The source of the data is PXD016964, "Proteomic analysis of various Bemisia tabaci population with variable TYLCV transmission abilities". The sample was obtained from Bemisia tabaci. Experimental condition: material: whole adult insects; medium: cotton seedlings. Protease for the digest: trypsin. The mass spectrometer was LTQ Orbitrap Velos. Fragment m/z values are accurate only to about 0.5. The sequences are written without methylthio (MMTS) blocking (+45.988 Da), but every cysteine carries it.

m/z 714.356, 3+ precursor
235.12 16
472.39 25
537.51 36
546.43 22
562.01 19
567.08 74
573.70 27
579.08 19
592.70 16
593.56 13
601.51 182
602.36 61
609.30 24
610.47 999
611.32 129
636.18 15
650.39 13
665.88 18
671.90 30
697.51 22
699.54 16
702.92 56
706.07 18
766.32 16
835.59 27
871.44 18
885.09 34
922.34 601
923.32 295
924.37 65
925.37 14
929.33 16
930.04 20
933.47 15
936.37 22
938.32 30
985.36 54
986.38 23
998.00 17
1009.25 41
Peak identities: 985.36 y9, 610.47 y11++, 835.59 y15++, 472.39 b4, 922.34 b8, 601.51 y11-H2O++ or y11-NH3++, 923.32 b8 isotope, 986.38 y9 isotope
What it could be:
  RTVDYTADPHNGFNAVVHK, 90%
Modified residues: none | Theoretical neutral mass: 2140.0450 Da | Matched intensity: 70% | Backbone bonds with an ion: 3 of 18 | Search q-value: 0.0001 | Measured neutral mass: 2140.046 Da | Order not fixed by the main ion series: R1-D4, Y5-D8, P9-H10, N11-K19